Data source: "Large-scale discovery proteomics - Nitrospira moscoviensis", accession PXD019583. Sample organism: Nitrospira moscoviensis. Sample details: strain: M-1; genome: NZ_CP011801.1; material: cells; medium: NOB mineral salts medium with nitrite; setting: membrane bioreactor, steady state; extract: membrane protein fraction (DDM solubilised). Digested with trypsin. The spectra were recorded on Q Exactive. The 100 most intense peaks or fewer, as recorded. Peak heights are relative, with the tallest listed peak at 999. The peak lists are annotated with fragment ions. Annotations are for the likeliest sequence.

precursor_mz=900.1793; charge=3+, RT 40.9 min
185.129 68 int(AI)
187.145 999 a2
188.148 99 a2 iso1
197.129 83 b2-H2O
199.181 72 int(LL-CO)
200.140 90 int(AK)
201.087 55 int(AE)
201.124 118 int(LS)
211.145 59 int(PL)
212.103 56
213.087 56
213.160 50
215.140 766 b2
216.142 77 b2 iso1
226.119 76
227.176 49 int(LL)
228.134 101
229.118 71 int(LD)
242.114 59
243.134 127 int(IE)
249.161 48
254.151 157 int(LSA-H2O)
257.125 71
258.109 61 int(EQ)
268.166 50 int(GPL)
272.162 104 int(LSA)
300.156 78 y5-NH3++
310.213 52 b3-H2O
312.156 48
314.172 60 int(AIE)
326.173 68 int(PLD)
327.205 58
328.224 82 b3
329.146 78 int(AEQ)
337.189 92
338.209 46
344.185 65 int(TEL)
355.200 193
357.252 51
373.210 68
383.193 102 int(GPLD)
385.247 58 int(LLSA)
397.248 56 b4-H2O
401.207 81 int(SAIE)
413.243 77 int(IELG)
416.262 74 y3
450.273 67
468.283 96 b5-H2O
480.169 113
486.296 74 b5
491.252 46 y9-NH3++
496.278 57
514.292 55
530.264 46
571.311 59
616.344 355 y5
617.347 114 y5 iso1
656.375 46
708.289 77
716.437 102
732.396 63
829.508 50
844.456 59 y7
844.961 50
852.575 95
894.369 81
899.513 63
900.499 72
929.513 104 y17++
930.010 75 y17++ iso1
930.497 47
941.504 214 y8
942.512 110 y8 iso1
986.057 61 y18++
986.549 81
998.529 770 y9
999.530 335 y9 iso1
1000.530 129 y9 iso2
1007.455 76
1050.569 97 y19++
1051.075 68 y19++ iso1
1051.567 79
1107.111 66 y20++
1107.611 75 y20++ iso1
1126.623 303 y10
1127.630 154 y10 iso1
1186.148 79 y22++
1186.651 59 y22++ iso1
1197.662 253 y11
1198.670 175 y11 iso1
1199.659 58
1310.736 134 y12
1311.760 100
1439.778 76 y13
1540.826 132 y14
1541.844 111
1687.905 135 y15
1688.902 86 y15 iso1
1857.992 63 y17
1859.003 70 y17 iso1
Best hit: TLLSAIELGLFTELAKGPLDAEQLR
Match confidence: confident, 99%
Alternative assignments: none close
Modified residues: none; Molecular formula: C122H204N30O38; Calculated monoisotopic mass: 2697.4953 Da; Share of listed intensity explained: 76%; From protein: Tetracenomycin polyketide synthesis 8-O-methyl transferase TcmO (tcmO, A0A0K2GC41); Order not fixed by the main ion series: T1-L2, S4-A5, G9-L10, L19-D20, A21-E22, Q23-R25